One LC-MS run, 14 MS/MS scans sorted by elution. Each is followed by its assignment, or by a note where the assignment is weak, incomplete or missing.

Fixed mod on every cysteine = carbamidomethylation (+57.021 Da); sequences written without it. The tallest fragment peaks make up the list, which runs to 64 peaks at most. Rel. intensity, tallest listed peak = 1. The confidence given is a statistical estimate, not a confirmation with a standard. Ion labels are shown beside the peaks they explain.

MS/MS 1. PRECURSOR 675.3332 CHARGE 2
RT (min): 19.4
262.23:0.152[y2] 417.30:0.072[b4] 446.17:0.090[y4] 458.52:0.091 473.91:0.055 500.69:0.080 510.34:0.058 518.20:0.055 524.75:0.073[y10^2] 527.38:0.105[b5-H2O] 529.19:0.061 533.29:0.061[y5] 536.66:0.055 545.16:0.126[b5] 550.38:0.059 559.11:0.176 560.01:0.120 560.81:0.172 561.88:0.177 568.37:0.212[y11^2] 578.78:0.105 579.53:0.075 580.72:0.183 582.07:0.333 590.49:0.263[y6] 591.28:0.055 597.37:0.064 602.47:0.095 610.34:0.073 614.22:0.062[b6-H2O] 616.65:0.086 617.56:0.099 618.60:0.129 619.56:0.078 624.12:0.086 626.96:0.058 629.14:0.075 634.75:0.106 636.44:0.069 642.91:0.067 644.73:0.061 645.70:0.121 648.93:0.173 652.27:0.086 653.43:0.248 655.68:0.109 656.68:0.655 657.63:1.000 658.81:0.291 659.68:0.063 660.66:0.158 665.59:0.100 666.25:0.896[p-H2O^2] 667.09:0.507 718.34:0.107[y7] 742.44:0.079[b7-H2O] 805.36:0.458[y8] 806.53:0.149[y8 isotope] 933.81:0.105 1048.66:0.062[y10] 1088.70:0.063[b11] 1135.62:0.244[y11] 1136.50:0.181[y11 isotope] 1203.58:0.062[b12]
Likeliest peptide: LTSN(deam)QSQGSALDK, 85% or LTSNQ(deam)SQGSALDK, 10%
The site of the modification is ambiguous.
Precursor error: +3.6 ppm
Cleavages seen: 10 of 12
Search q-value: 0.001
Protein: Kinesin-like protein KIF21B (Kif21b, Q9QXL1)

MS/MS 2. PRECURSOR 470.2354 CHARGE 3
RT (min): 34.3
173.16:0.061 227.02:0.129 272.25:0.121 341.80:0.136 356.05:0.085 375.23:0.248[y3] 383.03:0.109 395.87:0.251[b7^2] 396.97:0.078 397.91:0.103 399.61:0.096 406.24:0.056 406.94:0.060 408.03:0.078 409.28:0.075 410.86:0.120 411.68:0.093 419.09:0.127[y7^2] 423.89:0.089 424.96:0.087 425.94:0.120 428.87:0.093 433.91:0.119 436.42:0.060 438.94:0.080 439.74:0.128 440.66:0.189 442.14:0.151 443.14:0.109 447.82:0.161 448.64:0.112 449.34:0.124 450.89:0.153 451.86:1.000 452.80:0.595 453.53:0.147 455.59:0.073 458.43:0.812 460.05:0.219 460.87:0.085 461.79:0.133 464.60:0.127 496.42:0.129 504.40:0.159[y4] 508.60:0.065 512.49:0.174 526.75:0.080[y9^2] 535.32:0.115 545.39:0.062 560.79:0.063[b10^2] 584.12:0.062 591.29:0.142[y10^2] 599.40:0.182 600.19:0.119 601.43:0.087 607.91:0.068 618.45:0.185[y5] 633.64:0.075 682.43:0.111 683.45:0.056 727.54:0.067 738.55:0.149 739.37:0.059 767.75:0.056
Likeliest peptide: LLESEAM(ox)NESLR at M+1, 99%
Cleavages seen: 7 of 11
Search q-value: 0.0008
Protein: Kinesin-like protein KIF21B (Kif21b, Q9QXL1)

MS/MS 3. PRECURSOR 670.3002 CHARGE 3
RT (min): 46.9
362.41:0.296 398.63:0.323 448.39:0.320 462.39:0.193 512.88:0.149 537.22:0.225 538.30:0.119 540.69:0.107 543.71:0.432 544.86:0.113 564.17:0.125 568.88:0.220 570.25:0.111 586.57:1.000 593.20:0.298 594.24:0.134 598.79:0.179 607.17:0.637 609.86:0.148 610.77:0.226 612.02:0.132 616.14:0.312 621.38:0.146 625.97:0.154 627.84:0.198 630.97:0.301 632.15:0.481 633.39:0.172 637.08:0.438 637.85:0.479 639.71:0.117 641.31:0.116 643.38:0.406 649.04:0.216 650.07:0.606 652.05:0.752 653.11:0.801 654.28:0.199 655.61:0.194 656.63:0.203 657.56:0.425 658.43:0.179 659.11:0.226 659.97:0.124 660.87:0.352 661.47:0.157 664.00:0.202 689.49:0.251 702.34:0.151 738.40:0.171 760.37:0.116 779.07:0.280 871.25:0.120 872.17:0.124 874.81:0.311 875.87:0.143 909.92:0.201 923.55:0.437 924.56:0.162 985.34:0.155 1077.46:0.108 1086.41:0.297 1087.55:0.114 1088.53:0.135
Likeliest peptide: unidentified

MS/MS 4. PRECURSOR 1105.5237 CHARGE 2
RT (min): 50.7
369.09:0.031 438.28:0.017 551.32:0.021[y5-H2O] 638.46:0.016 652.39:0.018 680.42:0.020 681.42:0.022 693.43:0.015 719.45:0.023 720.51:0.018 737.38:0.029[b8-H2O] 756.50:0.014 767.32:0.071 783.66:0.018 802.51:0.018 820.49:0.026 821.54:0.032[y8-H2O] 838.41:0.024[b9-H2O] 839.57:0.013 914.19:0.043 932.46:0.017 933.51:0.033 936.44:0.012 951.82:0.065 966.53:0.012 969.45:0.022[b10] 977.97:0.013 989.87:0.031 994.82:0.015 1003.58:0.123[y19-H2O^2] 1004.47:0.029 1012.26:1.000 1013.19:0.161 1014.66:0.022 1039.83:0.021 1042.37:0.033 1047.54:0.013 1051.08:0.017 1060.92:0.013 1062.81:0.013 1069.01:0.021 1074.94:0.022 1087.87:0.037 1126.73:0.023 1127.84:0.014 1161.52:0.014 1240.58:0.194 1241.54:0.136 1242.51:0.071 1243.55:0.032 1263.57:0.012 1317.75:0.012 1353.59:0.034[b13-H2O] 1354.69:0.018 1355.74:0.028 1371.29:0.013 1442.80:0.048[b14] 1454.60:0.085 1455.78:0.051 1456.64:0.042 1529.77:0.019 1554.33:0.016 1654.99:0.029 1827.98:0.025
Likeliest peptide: SVPVGDTVTINCQAAQSVYSN, 90%
Precursor error: +0.3 ppm
Cleavages seen: 2 of 20
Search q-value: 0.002

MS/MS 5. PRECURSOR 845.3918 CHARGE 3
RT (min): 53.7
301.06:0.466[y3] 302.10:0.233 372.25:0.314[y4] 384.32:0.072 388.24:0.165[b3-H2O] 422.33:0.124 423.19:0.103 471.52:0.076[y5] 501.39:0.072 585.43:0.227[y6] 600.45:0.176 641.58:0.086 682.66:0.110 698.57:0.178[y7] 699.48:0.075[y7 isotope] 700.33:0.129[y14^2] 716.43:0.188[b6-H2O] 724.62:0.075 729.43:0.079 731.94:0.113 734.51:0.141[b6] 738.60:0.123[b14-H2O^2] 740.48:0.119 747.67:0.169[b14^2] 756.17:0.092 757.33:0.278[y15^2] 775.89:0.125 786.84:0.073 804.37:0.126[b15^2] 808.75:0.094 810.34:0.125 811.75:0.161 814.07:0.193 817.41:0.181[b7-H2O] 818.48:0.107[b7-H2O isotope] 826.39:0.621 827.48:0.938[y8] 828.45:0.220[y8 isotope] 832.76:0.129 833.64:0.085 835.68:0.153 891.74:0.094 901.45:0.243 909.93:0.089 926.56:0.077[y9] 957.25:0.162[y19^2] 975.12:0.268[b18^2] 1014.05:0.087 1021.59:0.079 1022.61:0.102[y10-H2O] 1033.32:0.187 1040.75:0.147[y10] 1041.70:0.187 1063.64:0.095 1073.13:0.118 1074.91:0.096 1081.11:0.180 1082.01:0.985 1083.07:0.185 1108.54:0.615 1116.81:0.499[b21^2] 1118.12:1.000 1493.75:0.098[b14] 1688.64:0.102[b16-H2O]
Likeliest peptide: EEM(ox)SQLTGQN(deam)SGDVNVEINVAPGK at M+1, 65% or EEM(ox)SQLTGQ(deam)NSGDVNVEINVAPGK at M+1, 20%

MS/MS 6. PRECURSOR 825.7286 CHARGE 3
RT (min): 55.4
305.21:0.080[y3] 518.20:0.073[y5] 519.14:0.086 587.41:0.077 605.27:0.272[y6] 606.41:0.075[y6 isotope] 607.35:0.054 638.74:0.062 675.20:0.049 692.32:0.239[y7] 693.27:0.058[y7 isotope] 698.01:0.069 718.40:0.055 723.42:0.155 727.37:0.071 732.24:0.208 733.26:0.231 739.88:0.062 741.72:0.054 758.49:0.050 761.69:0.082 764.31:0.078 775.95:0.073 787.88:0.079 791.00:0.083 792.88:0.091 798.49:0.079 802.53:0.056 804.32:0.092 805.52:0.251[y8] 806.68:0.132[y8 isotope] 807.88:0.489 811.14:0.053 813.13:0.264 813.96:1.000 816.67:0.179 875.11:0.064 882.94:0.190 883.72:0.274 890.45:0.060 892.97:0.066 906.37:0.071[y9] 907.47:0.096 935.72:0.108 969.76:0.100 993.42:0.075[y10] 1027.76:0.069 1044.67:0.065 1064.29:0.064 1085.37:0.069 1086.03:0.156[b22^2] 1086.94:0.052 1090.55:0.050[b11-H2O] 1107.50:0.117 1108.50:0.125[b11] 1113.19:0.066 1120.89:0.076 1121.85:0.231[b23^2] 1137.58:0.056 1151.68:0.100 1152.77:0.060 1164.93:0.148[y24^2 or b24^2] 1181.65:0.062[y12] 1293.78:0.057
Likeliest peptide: M(ox)SGDLSSN(deam)VTVSVTSSTISSNVASK, 60% or M(ox)SGDLSSNVTVSVTSSTISSNVASK at M+1, 20%

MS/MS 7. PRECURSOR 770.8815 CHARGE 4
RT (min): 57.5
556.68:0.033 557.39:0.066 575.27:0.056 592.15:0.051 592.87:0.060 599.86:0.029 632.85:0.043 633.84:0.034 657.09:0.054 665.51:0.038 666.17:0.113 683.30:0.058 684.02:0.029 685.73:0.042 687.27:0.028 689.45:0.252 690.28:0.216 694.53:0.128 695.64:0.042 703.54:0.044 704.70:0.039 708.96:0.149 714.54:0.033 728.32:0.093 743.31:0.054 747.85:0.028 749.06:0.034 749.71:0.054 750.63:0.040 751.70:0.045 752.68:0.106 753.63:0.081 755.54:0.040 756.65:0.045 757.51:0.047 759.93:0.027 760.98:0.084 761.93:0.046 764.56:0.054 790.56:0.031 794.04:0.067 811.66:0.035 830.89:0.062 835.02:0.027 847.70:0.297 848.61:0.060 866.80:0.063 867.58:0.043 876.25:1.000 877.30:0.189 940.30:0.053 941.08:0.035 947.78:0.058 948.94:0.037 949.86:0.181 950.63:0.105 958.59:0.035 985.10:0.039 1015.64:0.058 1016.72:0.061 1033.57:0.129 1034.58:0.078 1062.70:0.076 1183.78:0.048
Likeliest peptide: unknown

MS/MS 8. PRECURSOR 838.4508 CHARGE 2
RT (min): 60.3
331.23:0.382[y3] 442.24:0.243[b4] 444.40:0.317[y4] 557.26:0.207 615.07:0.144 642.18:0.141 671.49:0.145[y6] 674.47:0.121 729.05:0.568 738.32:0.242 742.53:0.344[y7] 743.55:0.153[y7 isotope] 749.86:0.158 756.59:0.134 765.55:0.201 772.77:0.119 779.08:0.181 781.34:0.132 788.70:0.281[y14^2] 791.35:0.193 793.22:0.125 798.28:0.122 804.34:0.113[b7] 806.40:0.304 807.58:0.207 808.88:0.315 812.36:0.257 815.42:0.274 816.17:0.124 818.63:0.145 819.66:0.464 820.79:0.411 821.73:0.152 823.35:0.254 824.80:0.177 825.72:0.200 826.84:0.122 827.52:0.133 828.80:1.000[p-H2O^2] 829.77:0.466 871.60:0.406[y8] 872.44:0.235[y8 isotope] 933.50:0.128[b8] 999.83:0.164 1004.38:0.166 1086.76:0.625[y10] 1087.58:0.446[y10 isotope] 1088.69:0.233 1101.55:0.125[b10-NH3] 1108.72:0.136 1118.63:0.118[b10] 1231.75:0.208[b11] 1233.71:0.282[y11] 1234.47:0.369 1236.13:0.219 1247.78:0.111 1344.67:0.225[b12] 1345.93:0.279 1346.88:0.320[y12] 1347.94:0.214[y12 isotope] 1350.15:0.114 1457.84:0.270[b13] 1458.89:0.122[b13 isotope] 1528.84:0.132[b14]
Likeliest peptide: VTQLM(ox)SQEANLLLAK at M+1, 90%
Cleavages seen: 12 of 14
Protein: Kinesin-like protein KIF21B (Kif21b, Q9QXL1)

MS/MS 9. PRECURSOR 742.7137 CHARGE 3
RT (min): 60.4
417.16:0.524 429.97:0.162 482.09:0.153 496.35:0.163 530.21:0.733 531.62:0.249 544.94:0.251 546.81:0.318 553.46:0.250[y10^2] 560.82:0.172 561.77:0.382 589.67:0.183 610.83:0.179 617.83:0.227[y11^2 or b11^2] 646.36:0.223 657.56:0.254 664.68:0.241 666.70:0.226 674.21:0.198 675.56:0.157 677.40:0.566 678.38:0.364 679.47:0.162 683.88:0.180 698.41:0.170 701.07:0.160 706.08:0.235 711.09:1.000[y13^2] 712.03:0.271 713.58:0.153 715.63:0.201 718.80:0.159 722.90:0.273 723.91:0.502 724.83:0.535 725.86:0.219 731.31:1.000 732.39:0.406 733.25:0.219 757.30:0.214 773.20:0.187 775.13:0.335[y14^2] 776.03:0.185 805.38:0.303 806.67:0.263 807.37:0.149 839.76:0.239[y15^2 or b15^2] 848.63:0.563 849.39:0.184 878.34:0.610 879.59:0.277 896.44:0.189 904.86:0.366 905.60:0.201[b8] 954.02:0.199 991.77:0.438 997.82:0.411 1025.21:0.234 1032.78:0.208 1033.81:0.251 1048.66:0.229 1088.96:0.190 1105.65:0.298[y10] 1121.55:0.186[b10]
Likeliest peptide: SLQYGEQVSEILSRSSVWSA, 55% or KLM(ox)LDTWNESIFSNIKNR at M+1, 15%
More than one sequence is compatible with the scan.

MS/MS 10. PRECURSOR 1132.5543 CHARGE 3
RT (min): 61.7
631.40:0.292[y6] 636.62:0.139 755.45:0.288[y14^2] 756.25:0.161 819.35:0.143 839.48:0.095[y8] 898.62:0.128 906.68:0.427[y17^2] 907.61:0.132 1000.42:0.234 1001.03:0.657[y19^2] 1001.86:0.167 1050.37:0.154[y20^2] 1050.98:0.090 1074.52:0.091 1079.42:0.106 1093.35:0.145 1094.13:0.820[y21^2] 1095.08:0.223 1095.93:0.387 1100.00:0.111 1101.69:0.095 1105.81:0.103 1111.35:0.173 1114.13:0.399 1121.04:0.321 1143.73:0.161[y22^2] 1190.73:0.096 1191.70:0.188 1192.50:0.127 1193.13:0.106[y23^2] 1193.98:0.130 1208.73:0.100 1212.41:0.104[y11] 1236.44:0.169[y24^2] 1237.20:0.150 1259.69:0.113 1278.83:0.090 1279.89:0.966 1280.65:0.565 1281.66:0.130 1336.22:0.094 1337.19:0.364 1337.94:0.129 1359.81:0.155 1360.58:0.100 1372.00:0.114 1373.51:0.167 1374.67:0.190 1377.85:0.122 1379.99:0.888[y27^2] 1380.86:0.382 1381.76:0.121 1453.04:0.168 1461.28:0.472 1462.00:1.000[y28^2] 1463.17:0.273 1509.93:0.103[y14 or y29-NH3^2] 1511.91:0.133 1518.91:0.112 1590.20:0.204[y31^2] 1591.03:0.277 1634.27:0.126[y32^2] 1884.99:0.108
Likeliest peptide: Q(deam)SSGLYSLSSVVSVTSSSQ(deam)PVTCNVAHPATNTK, 35% or QSSGLYSLSSVVSVTSSSQ(deam)PVTCNVAHPATNTK at M+1, 30% or QSSGLYSLSSVVSVTSSSQPVTCN(deam)VAHPATNTK at M+1, 15%

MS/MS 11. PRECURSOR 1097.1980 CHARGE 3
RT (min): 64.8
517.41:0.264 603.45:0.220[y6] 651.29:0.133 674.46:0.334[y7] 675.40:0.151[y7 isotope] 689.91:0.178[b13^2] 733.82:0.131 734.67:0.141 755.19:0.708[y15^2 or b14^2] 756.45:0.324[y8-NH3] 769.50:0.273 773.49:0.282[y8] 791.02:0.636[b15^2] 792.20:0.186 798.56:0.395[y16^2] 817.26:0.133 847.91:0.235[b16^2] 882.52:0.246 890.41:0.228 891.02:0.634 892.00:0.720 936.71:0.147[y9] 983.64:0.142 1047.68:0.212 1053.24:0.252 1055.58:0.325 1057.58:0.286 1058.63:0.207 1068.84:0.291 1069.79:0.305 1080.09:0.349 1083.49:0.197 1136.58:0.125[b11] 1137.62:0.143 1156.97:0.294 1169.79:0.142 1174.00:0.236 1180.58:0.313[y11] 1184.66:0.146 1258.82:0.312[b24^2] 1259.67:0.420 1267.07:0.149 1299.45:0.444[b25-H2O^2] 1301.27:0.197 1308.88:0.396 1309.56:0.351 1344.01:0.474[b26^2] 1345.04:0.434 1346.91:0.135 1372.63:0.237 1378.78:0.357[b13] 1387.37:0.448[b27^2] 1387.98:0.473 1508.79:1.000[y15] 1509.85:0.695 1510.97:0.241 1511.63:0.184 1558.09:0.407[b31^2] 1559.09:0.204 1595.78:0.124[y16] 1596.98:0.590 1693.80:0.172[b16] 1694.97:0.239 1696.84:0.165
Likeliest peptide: AITSAQGEHQINQMALSPSGSMLYVASGNAVR at M+1, 20% or AITSAQGEHQINQ(deam)MALSPSGSMLYVASGNAVR, 20% or AITSAQGEHQ(deam)INQMALSPSGSMLYVASGNAVR, 15% or AITSAQGEHQIN(deam)QMALSPSGSMLYVASGNAVR, 15%

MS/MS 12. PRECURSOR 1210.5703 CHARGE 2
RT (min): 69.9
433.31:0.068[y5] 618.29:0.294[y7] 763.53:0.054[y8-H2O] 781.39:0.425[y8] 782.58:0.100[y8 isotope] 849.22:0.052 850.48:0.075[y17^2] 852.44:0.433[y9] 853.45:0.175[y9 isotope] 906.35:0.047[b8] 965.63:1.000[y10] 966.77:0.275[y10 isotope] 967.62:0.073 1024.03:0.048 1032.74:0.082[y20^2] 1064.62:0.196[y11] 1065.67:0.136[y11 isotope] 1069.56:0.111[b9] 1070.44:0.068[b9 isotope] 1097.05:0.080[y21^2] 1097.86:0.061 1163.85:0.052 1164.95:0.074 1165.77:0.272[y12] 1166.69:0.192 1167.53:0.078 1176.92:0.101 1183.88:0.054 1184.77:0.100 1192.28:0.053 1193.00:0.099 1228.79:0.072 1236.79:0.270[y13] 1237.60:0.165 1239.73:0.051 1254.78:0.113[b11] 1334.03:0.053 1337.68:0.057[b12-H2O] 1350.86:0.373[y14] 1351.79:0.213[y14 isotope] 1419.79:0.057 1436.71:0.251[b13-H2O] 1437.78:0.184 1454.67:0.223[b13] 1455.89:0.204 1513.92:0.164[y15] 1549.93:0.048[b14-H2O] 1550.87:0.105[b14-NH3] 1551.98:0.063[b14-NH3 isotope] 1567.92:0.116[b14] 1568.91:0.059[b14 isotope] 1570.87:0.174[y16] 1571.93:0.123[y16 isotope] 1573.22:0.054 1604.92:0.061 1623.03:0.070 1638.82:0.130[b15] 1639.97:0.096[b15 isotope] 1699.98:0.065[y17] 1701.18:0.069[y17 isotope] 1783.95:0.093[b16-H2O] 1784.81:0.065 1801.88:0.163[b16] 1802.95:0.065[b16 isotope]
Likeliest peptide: LIEGCFEGYNATVLAYGQTGAGK at M+1, 90%
Cleavages seen: 14 of 22
Protein: Kinesin-like protein KIF21B (Kif21b, Q9QXL1)

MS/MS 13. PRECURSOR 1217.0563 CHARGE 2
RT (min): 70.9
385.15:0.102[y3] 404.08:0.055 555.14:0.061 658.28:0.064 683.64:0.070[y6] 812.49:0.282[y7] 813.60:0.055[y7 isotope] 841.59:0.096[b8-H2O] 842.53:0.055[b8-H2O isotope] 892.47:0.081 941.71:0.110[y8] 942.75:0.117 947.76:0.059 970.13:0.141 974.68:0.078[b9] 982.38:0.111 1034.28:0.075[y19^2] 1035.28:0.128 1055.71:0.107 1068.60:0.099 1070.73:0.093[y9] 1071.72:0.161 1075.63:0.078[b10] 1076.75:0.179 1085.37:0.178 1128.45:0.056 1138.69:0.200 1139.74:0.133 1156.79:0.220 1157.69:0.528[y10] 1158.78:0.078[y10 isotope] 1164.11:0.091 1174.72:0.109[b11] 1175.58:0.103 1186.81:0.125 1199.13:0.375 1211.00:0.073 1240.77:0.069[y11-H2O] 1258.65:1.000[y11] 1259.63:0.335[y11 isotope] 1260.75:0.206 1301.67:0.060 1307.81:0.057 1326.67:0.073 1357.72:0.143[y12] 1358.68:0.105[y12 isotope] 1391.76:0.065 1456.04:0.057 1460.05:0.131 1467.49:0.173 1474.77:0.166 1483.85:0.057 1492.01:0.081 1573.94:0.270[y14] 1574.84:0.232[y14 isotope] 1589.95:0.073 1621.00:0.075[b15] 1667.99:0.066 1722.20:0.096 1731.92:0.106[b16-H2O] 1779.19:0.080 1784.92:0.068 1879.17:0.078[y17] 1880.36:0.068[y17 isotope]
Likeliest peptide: TYTMGTGFDTVTSEEEQGIIPR at M+1, 70%

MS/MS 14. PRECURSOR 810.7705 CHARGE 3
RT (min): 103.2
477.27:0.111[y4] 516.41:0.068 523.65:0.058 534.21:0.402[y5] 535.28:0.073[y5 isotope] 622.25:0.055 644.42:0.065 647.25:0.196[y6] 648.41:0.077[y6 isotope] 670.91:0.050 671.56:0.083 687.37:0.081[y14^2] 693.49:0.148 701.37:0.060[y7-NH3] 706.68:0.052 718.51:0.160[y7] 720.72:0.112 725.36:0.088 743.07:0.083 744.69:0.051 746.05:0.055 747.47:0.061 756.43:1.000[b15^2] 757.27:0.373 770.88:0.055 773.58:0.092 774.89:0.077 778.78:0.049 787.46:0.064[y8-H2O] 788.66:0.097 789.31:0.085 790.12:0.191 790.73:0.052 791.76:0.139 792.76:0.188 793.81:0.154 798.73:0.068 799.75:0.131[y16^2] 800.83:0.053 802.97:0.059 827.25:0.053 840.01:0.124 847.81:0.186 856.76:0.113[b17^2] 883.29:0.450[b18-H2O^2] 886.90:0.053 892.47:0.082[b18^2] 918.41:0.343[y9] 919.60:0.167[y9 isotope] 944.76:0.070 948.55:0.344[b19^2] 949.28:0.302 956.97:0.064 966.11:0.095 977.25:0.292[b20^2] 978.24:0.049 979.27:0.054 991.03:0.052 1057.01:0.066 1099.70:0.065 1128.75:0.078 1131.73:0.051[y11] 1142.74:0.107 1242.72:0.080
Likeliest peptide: EGISINCGLLALGNVISALGDQSK at M+1, 85%
Cleavages seen: 8 of 23

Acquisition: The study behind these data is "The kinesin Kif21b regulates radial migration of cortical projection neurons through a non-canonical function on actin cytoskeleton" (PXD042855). In terms of species, the sample is from Mus musculus. Kif21b or control IgG immunoprecipitation from E18 cortex lysate, TCA precipitation, reduction/alkylation, Lys-C/trypsin digestion, C18 desalting; nano-LC C18 90 min gradient, positive DDA top20 CID, injected in triplicate. Experimental condition: material: brain cortex; time: embryonic day 18. Proteins were digested with trypsin. Spectra were recorded on Orbitrap Exploris 480 using CID fragmentation. Fragment tolerance: 0.5 m/z.